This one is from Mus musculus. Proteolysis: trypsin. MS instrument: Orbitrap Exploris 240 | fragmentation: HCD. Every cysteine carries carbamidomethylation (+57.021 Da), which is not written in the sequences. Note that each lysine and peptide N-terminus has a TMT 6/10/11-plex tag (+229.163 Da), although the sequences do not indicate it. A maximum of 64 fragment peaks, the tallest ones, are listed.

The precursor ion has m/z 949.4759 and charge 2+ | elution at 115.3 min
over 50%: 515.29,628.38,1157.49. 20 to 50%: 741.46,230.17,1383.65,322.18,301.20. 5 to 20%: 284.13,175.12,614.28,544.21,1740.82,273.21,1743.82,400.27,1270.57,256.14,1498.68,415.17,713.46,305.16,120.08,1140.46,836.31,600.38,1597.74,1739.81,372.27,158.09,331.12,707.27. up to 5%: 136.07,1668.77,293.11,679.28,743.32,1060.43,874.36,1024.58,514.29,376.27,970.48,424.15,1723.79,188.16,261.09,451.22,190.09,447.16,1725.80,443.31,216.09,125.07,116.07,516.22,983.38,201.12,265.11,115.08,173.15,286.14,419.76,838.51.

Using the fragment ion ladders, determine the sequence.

With a charge of 2+, the precursor at m/z 949.4759 amounts to 1896.937 Da as a neutral molecule.

y ions in order from the C-terminus, measured from water plus a proton (19.018):
y1 175.12: +156.10 = R
y2 322.18: +147.06 = F
y3 451.22: +129.04 = E
y4 614.28: +163.06 = Y
y5 743.32: +129.04 = E
y6 874.36: +131.04 = M
y7 1060.43: +186.07 = W
y8 1157.49: +97.06 = P
y9 1270.57: +113.08 = L/I
y10 1383.65: +113.08 = L/I
y11 1498.68: +115.03 = D
y12 1597.74: +99.06 = V
Subtract the last y ion from the whole peptide (MH+): 300.20 = A with the terminal +229.16

b ladder from the N-terminus, baseline proton = 1.007:
b1 301.20: +300.19 = A with the terminal +229.16
b2 400.27: +99.07 = V
b3 515.29: +115.02 = D
b4 628.38: +113.09 = L/I
b5 741.46: +113.08 = L/I
b6 838.51: +97.05 = P
b7 1024.58: +186.07 = W

Sequence matched: AVDLIPWMEYEFR (theoretical mass 1896.965 Da). The mass differences alone cannot distinguish L from I.

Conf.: 0.99
Peaks accounted for: 120.08 Imm-F, 136.07 Imm-Y, 158.09 y1-NH3, 175.12 y1, 230.17 whole tag, 256.14 internal-PW-CO, 261.09 internal-ME, 265.11 internal-EY-CO, 273.21 a1, 284.13 internal-PW, 293.11 internal-EY, 301.20 b1, 305.16 y2-NH3, 322.18 y2, 372.27 a2, 400.27 b2, 415.17 internal-PWM, 424.15 internal-MEY, 447.16 internal-WME, 451.22 y3, 515.29 b3, 544.21 internal-PWME, 600.38 a4, 614.28 y4, 628.38 b4, 707.27 internal-PWMEY, 713.46 a5, 741.46 b5, 743.32 y5, 836.31 internal-PWMEYE, 838.51 b6, 874.36 y6, 1024.58 b7, 1060.43 y7, 1140.46 y8-NH3, 1157.49 y8, 1270.57 y9, 1383.65 y10, 1498.68 y11, 1597.74 y12